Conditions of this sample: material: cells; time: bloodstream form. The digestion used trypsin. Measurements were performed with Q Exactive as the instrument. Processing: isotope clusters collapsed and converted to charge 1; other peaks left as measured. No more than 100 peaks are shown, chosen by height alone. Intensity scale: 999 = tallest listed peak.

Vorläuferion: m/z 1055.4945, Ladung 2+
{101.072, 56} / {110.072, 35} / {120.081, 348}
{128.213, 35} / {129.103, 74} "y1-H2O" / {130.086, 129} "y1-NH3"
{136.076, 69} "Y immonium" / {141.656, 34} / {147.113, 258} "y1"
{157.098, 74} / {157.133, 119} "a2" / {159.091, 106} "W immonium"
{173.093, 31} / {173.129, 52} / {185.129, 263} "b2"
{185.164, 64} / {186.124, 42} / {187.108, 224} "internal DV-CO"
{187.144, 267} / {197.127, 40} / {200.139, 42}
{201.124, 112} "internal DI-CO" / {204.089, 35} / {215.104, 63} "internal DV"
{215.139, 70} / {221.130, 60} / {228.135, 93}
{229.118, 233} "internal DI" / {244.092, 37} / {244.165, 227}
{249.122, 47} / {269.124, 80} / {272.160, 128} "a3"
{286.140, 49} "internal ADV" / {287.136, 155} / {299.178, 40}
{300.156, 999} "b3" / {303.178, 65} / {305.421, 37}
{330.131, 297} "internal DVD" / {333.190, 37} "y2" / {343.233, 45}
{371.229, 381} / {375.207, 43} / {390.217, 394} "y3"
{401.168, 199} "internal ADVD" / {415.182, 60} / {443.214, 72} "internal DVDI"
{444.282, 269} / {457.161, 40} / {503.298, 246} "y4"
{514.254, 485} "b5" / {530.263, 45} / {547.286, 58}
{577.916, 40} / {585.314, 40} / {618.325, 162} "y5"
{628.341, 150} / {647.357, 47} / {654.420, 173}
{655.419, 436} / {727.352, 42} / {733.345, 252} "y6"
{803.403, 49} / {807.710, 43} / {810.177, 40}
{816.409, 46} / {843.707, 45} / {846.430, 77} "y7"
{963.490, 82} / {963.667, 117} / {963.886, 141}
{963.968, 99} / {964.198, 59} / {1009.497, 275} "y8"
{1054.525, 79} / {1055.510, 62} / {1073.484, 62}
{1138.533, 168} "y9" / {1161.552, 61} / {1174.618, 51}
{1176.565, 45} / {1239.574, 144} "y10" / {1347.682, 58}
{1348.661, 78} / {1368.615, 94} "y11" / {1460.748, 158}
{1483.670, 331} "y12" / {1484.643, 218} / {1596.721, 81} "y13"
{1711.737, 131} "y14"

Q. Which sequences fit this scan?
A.
  LADVDIDETEYLDDIGWK - very high, 99%

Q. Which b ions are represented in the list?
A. b2, b3 and b5.

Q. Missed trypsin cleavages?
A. No site was missed.